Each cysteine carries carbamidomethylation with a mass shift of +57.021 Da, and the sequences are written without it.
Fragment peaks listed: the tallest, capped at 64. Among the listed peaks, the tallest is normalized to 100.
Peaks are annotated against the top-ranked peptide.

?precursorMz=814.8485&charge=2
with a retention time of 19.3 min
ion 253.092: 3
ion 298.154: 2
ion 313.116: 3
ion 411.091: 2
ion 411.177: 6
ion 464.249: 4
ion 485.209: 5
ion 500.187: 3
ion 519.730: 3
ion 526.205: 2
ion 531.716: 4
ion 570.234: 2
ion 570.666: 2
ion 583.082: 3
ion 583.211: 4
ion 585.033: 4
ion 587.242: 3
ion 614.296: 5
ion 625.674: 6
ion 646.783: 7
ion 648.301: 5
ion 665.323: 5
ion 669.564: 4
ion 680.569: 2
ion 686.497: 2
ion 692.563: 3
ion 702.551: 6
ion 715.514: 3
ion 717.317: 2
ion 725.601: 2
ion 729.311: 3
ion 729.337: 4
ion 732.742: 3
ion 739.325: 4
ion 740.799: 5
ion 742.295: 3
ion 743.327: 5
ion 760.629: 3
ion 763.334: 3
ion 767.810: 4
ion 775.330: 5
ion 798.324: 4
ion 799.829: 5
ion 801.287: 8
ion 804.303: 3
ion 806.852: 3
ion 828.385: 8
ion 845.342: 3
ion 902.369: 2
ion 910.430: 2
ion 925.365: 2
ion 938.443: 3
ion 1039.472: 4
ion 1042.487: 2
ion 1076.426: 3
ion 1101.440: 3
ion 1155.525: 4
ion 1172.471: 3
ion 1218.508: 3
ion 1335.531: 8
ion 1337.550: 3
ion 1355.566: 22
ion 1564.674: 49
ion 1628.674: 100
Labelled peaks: 729.31 is y6, 828.39 is y7 +V, 1218.51 is y10 +DM(ox)Q, 1355.57 is y11 +H, 411.18 is b3 +SWH, 526.21 is b4 +D, 801.29 is b6 +M(ox)Q, 1101.44 is b9 +VSN, 1172.47 is b10 +A, 1335.53 is b11 +Y, 464.25 is y4-CH4SO, 665.32 is y6-CH4SO, 938.44 is y8-H2O, 1337.55 is y11-H2O, 1628.67 is precursor
Top candidate: SWHDM(ox)QVSNAYM(ox)K, 0.99
Formula: C69H101N19O23S2; Calculated mass: 1627.6759 Da; Precursor mass error: +4.0 ppm; Bonds covered: 8 of 12; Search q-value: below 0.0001; Protein: TPD52 like 2 (TPD52L2, A0A3Q1MQD7); Organism: Bos taurus; Measured neutral mass: 1627.682 Da

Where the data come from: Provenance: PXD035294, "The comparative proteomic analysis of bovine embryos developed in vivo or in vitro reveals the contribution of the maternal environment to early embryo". Derived from Bos taurus. The protease here was trypsin. The measurements were made on timsTOF.